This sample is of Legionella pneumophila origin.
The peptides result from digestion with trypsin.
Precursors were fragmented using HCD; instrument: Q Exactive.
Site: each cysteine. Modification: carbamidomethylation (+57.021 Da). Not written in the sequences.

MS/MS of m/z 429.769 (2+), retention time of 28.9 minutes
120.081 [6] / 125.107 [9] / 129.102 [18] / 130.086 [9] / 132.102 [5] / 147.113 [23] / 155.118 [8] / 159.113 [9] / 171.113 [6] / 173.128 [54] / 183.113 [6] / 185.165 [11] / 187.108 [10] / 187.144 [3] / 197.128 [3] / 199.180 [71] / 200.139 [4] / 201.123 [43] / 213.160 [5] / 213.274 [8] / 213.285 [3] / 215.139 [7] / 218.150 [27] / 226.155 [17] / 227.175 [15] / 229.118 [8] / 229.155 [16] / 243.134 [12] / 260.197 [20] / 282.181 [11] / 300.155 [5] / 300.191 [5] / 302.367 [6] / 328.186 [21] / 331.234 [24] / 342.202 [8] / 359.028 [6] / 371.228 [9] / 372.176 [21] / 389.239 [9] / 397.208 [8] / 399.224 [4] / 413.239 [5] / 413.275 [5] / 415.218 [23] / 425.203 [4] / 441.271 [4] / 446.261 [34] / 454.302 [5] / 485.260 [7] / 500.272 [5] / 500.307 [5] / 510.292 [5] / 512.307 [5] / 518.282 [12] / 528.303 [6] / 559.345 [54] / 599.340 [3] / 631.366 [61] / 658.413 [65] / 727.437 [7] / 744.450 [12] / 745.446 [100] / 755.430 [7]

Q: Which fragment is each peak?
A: 745.446 -> y7 | 658.413 -> y6 | 559.345 -> y5 | 173.128 -> a2 | 201.123 -> b2 | 446.261 -> y4 | 218.150 -> y2 | 331.234 -> y3 | 415.218 -> SVID internal | 147.113 -> y1 | 328.186 -> VID internal | 129.102 -> y1-H2O | 185.165 -> VI-CO internal | 282.181 -> b3-H2O | 187.108 -> SV internal | 159.113 -> SV-CO internal | 130.086 -> y1-NH3 | 229.118 -> ID internal | 342.202 -> IDI internal | 727.437 -> y7-H2O | 183.113 -> b2-H2O | 528.303 -> b5 | 413.275 -> b4 | 213.160 -> VI internal | 510.292 -> b5-H2O | 413.239 -> IDIA internal | 300.155 -> DIA internal | 300.191 -> b3 | 500.307 -> a5 | 441.271 -> VIDI internal | 200.139 -> y2-H2O

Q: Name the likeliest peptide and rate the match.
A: LSVIDIAK
Probability correct: 0.99

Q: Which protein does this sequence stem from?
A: Acetyltransferase component of pyruvate dehydrogenase complex (aceF, A0AAN5R593), residues 431 to 438.